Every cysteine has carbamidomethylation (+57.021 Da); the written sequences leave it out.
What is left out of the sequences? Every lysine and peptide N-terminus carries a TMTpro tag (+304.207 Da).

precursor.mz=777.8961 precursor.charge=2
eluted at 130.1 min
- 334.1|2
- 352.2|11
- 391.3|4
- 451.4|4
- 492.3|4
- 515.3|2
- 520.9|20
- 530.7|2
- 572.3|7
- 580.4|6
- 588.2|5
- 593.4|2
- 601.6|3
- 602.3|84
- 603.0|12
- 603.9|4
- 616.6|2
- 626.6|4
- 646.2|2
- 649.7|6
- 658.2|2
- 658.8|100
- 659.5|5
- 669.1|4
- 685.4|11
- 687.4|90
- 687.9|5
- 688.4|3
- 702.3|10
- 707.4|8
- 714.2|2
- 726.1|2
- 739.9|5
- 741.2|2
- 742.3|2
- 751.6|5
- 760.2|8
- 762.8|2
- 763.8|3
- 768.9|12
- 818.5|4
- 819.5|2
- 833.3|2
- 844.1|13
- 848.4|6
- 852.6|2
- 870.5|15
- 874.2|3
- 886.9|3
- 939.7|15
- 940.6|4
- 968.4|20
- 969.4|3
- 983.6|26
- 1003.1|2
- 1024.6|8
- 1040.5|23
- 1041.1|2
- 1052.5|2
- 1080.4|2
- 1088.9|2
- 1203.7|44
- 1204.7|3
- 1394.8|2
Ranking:
1. CLEYLGYLGY [secure]
Modifications: only the fixed ones
Calculated monoisotopic mass: 1553.7761 Da
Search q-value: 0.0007
Organism: Mus musculus
Ions assigned: 1203.7 [b7+]; 983.6 [b5+]; 1040.5 [b6+]; 870.5 [b4+]; 768.9 [p-H2O++]; 352.2 [y3+]; 685.4 [y6+]; 707.4 [b3+]; 572.3 [y5+]; 848.4 [y7+]; 1204.7 [b7+ 13C]; 515.3 [y4+]

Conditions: Sample from Mus musculus. Conditions of this sample: material: retina; mixed conditions: nine mouse strains at 4, 12 and 18 months, both sexes, plus pooled carrier channel. Digestion protease: trypsin. Fragment spectra were generated by CID and measured on Orbitrap Eclipse. Fragment m/z values are accurate only to about 0.5.